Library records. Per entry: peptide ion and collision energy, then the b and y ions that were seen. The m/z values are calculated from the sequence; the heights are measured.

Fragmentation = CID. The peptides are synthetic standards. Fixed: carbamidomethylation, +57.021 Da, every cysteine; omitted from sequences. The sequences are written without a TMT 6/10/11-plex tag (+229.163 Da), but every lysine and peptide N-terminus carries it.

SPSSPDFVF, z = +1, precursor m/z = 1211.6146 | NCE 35
501.29|5 "b3"
588.32|22 "b4"
624.30|4 "y5"
685.37|2 "b5"
711.33|2 "y6"
800.40|99 "b6"
895.42|28 "y8"
947.47|53 "b7"
1046.54|100 "b8"

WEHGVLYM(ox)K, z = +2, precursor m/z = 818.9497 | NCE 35
376.28|45 "y1"
416.25|46 "b1"
419.72|2 "b5++"
449.77|2 "y5++"
478.28|1 "y6++"
523.31|20 "y2"
545.29|100 "b2"
546.81|9 "y7++"
557.80|4 "b7++"
611.33|7 "y8++"
631.32|10 "b8++"
682.35|55 "b3"
686.37|29 "y3"
739.37|43 "b4"
799.46|52 "y4"
838.44|62 "b5"
898.53|14 "y5"
951.52|56 "b6"
955.55|60 "y6"
1092.61|78 "y7"
1114.59|25 "b7"
1221.65|28 "y8"
1261.62|17 "b8"

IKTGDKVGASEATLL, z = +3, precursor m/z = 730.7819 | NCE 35
245.19|3 "y2"
487.31|50 "b5++"
665.94|6 "b6++"
666.88|6 "y11++"
715.47|15 "b7++"
743.98|6 "b8++"
779.50|9 "b9++"
823.02|9 "b10++"
887.54|15 "b11++"
923.06|53 "b12++"
924.55|9 "y14++"
973.61|100 "b5"
1030.12|15 "b14++"
1217.73|12 "y10"

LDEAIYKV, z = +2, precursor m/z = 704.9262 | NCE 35
343.25|16 "b1"
458.28|78 "b2"
475.34|20 "y2"
476.29|5 "y6++"
587.32|33 "b3"
638.41|41 "y3"
646.39|100 "b7++"
658.36|30 "b4"
751.49|20 "y4"
771.45|33 "b5"
822.53|35 "y5"
934.51|17 "b6"
951.57|60 "y6"
1066.60|31 "y7"

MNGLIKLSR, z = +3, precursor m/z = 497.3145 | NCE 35
175.12|17 "y1"
188.12|2 "y3++"
262.15|2 "y2"
361.21|7 "b1"
366.75|4 "y4++"
375.24|4 "y3"
423.29|6 "y5++"
475.25|9 "b2"
479.83|4 "y6++"
508.34|5 "y7++"
532.28|17 "b3"
558.35|76 "b6++"
565.37|16 "y8++"
614.90|39 "b7++"
645.36|21 "b4"
658.41|100 "b8++"
732.49|3 "y4"
758.44|5 "b5"
845.58|2 "y5"
958.66|2 "y6"

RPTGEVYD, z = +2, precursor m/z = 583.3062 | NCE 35
297.11|11 "y2"
321.20|1 "b4++"
386.27|68 "b1"
435.26|33 "b6++"
516.79|100 "b7++"
641.39|1 "b4"
770.44|14 "b5"
780.34|6 "y7"
869.50|29 "b6"
1032.57|1 "b7"

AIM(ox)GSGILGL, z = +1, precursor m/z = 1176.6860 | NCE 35
414.29|11 "b2"
561.33|9 "b3"
616.37|1 "y7"
618.35|4 "b4"
705.38|9 "b5"
762.40|18 "b6"
763.40|4 "y8"
875.49|73 "b7"
876.49|6 "y9"
988.57|100 "b8"
1045.59|43 "b9"